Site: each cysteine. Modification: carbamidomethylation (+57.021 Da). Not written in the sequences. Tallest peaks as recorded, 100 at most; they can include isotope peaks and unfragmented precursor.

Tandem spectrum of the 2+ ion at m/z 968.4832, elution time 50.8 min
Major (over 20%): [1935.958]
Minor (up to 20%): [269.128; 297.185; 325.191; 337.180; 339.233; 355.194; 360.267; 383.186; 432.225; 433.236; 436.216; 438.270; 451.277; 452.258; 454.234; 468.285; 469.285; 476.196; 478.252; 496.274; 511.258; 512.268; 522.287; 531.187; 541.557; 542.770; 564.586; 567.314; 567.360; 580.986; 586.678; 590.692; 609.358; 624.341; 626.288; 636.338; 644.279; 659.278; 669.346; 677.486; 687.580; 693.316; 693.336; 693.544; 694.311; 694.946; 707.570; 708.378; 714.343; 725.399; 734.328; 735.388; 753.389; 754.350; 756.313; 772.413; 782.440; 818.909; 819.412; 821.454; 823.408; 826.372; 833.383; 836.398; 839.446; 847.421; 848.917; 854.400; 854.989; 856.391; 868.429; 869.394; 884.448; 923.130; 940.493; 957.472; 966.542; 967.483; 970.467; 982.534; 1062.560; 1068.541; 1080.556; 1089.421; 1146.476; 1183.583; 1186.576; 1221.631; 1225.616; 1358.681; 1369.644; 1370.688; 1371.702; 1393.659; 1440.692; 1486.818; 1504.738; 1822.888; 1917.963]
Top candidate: LEGPVAWDVLYNFEQR (high, 99%)
Explained intensity: 52%; Bonds covered: 10 of 15; Neutral mass: 1934.952 Da; Order taken from the database: P4-V5, V9-L10, N12-F13, E14-R16
What each peak is: y3 = 432.225; y5 = 693.336; y6 = 856.391; y8 = 1068.541; y9 = 1183.583; y10 = 1369.644; y11 = 1440.692; y13^2 = 818.909; y14^2 = 847.421; y15 = 1822.888; b5 = 496.274; b6 = 567.314; b7 = 753.389; b8 = 868.429; b10 = 1080.556; b13 = 1504.738; b7-H2O = 735.388; b10-H2O = 1062.560; b11-H2O = 1225.616; a5 = 468.285; a7 = 725.399; prec = 1935.958; y13^2 isotope = 819.412

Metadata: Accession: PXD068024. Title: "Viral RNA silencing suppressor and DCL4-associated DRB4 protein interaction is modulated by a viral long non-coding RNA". The sample material stems from Nicotiana benthamiana. Agroinfiltrated leaves; biotin 200 µM for 6 h; RIPA lysis, desalting, streptavidin bead enrichment, on-bead trypsin digestion; nanoElute 2 with timsTOF Pro 2, DDA. Anti-Flag immunoprecipitation runs on Q Exactive Plus. The sample: material: leaf; treatment: TurboID-EYFP-p14 (bait); extract: streptavidin enrichment of biotinylated proteins; dose: 200 µM biotin; time: 40 h post-infiltration plus 6 h biotin; method: timsTOF Pro 2, DDA. Digestion protease: trypsin.